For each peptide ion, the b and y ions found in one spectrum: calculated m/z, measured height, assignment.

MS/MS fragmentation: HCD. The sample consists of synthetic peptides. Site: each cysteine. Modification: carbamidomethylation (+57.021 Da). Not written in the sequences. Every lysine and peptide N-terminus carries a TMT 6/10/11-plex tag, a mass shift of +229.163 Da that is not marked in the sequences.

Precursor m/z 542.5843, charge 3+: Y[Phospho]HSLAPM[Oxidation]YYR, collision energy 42
175.119 | 32 = y1
305.633 | 100 = b2++
338.182 | 9 = y2
349.149 | 75 = b3++
373.171 | 14 = y5++
405.691 | 8 = b4++
441.210 | 6 = b5++
473.200 | 25 = b1
501.246 | 22 = y3
610.259 | 29 = b2
648.281 | 9 = y4
697.291 | 14 = b3
745.334 | 11 = y5
810.375 | 6 = b4
816.371 | 2 = y6
881.412 | 4 = b5

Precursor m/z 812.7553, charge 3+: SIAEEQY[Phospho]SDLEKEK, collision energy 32
317.202 | 17 = b1
376.276 | 23 = y1
430.286 | 19 = b2
431.792 | 24 = y3++
496.313 | 12 = y4++
501.323 | 14 = b3
505.318 | 10 = y2
552.855 | 100 = y5++
610.369 | 6 = y6++
630.366 | 17 = b4
653.885 | 7 = y7++
759.409 | 15 = b5
775.399 | 7 = y8++
839.429 | 4 = y9++
862.576 | 7 = y3
887.467 | 7 = b6
903.950 | 5 = y10++
966.474 | 7 = b12++
968.471 | 6 = y11++
1003.990 | 17 = y12++
1030.995 | 10 = b13++
1060.532 | 5 = y13++
1130.497 | 3 = b7
1217.529 | 2 = b8
1332.556 | 17 = b9
1574.682 | 4 = b11

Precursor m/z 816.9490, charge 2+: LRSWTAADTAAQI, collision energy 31
260.160 | 15 = y2
331.198 | 6 = y3
343.254 | 4 = b1
508.298 | 6 = b7++
565.811 | 77 = b8++
616.335 | 34 = b9++
651.854 | 64 = b10++
687.372 | 77 = b11++
751.402 | 100 = b12++
772.467 | 2 = b4
1015.589 | 4 = b7
1130.616 | 13 = b8
1231.663 | 4 = b9
1302.700 | 9 = b10
1373.737 | 19 = b11

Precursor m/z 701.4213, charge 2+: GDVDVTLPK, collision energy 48
287.192 | 12 = b1
376.276 | 22 = y1
402.219 | 78 = b2
473.328 | 50 = y2
501.287 | 10 = b3
586.413 | 3 = y3
616.314 | 100 = b4
715.382 | 16 = b5
816.430 | 9 = b6

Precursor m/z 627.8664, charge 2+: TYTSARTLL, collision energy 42
132.102 | 28 = y1
245.186 | 21 = y2
287.190 | 31 = y5++
331.218 | 77 = b1
455.253 | 62 = b6++
494.281 | 65 = b2
502.335 | 13 = y4
505.777 | 23 = b7++
562.319 | 20 = b8++
573.372 | 48 = y5
595.329 | 79 = b3
660.404 | 23 = y6
682.361 | 100 = b4
753.398 | 78 = b5
761.452 | 35 = y7
924.515 | 57 = y8

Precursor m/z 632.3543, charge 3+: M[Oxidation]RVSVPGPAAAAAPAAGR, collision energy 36
175.119 | 16 = y1
232.140 | 2 = y2
236.137 | 10 = y5++
267.157 | 2 = b2++
271.656 | 2 = y6++
303.178 | 3 = y3
360.207 | 3 = b4++
374.215 | 3 = y4
377.206 | 1 = b1
409.741 | 4 = b5++
458.268 | 1 = b6++
462.257 | 7 = y11++
471.267 | 39 = y5
486.779 | 5 = b7++
533.307 | 1 = b2
535.305 | 3 = b8++
542.305 | 25 = y6
570.823 | 12 = b9++
606.342 | 16 = b10++
613.342 | 40 = y7
632.344 | 100 = y15++
641.861 | 15 = b11++
677.379 | 13 = b12++
684.379 | 42 = y8
712.898 | 8 = b13++
755.416 | 36 = y9
759.929 | 8 = y17++
796.943 | 1 = b15++
818.476 | 7 = b5
826.453 | 19 = y10
832.461 | 1 = b16++
923.506 | 10 = y11
972.550 | 5 = b7
980.527 | 16 = y12
1077.580 | 20 = y13
1176.648 | 2 = y14
1263.680 | 2 = y15
1362.749 | 2 = y16

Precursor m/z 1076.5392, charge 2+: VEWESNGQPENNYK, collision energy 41
329.239 | 60 = b1
376.276 | 49 = y1
458.281 | 100 = b2
539.339 | 28 = y2
644.361 | 26 = b3
653.382 | 16 = y3
767.425 | 16 = y4
773.403 | 35 = b4
860.435 | 13 = b5
896.468 | 4 = y5
974.478 | 9 = b6
993.520 | 38 = y6
1031.500 | 12 = b7
1159.558 | 12 = b8
1178.600 | 2 = y8
1379.675 | 2 = y10

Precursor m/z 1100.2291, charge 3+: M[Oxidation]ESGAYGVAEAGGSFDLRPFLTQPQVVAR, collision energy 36
175.119 | 11 = y1
377.206 | 2 = b1
506.248 | 2 = b2
669.404 | 14 = y6
706.412 | 5 = y12++
721.339 | 5 = b5
762.954 | 100 = y13++
797.463 | 5 = y7
884.402 | 2 = b6
894.002 | 2 = y15++
898.510 | 7 = y8
941.424 | 7 = b7
994.539 | 5 = y18++
1011.595 | 5 = y9
1030.058 | 11 = y19++
1040.492 | 2 = b8
1094.579 | 5 = y20++
1130.098 | 7 = y21++
1158.663 | 2 = y10
1208.143 | 5 = y23++
1255.716 | 43 = y11
1289.674 | 7 = y24++
1325.193 | 2 = y25++
1353.703 | 5 = y26++
1397.220 | 11 = y27++
1461.741 | 7 = y28++
1524.901 | 7 = y13

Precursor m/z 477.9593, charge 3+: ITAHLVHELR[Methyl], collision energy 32
189.135 | 29 = y1
284.664 | 34 = y4++
302.219 | 27 = y2
326.703 | 100 = b4++
334.198 | 8 = y5++
343.254 | 5 = b1
383.245 | 31 = b5++
390.740 | 10 = y6++
431.261 | 19 = y3
432.779 | 7 = b6++
444.302 | 11 = b2
459.269 | 13 = y7++
501.308 | 5 = b7++
515.339 | 71 = b3
545.312 | 4 = y9++
565.830 | 9 = b8++
568.320 | 69 = y4
622.372 | 4 = b9++
652.398 | 41 = b4
667.389 | 45 = y5
765.482 | 8 = b5
780.473 | 16 = y6
864.550 | 6 = b6
917.532 | 2 = y7